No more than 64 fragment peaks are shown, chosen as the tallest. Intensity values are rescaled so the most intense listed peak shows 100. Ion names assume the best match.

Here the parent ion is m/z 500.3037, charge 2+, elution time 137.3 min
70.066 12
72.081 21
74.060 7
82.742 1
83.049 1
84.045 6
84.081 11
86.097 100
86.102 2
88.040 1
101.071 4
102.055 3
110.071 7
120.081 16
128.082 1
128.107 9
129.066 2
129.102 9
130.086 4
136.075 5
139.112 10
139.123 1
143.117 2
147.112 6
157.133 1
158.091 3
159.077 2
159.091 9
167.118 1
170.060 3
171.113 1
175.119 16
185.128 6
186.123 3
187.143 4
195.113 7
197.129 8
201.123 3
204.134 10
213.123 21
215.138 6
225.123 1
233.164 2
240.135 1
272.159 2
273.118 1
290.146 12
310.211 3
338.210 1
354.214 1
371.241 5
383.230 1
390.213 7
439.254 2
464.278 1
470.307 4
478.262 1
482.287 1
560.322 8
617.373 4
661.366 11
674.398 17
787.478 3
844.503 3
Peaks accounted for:
P immonium 70.07
V immonium 72.08
L/I immonium 86.10
F immonium 120.08
a1 128.11
internal GI-CO 143.12
y1-NH3 158.09
internal GI 171.11
y1 175.12
a2 185.13
b2-H2O 195.11
internal VP 197.13
b2 213.12
y3-NH3 354.21
y3 371.24
b4 383.23
y4 470.31
y5 617.37
y6 674.40
y7 787.48
y8 844.50
Suggested sequence: [+42.0106]-LGIGFVPVR
Estimated probability: 85%
Competing matches: n/a
Modifications: acetylation on the N-terminus | Molecular formula: C48H78N12O11 | Precursor mass error: +1.5 ppm | Matched intensity: 59% | Bonds covered: 7 of 8 | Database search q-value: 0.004 | Measured neutral mass: 998.593 Da | Order not shown by the fragments: P7-V8

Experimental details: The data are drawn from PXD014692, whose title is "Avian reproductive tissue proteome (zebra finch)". Material from Taeniopygia guttata was analysed. Experimental condition: run type: fraction series; extract: RIPA buffer protein extract, SDS-PAGE in-gel tryptic digest. Digestion protease: trypsin. Mass spectrometer Q Exactive, fragmentation HCD.